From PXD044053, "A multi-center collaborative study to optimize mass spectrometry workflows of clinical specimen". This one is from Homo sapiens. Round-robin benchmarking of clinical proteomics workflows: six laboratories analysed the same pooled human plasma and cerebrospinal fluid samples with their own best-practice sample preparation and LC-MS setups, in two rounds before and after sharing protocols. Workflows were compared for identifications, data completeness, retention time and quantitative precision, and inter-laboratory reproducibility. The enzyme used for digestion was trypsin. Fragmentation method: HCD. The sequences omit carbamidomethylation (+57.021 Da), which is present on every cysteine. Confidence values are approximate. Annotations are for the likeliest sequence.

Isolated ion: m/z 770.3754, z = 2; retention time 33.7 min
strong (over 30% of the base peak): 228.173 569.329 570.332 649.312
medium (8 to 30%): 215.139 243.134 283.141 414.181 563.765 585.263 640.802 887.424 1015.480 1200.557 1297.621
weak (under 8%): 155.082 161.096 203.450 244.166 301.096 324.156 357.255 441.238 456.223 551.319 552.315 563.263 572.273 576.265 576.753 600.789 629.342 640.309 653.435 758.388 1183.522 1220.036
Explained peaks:
629.342 → y4
758.388 → y5
887.424 → y6
1015.480 → y7
572.273 → y8²⁺
1200.557 → y9
600.789 → y9²⁺
1297.621 → y10
649.312 → y10²⁺
243.134 → b2
563.263 → y8-H2O²⁺
563.765 → y8-NH3²⁺
1183.522 → y9-NH3
640.309 → y10-H2O²⁺
640.802 → y10-NH3²⁺
215.139 → a2
155.082 → internal PG
283.141 → internal PGQ
Putative IDs:
- LEPGQQEEYYRK, probability 99%
Mods: none; Elemental formula: C68H102N18O23; Calculated monoisotopic mass: 1538.7365 Da; Mass error: -0.2 ppm; Intensity explained: 48%; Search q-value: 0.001; Protein: Phosphatidylcholine-sterol acyltransferase (LCAT, P04180); Position in protein: 172-183; Taxon: Homo sapiens; Residues the ladder does not order: L1-E2, Y9-K12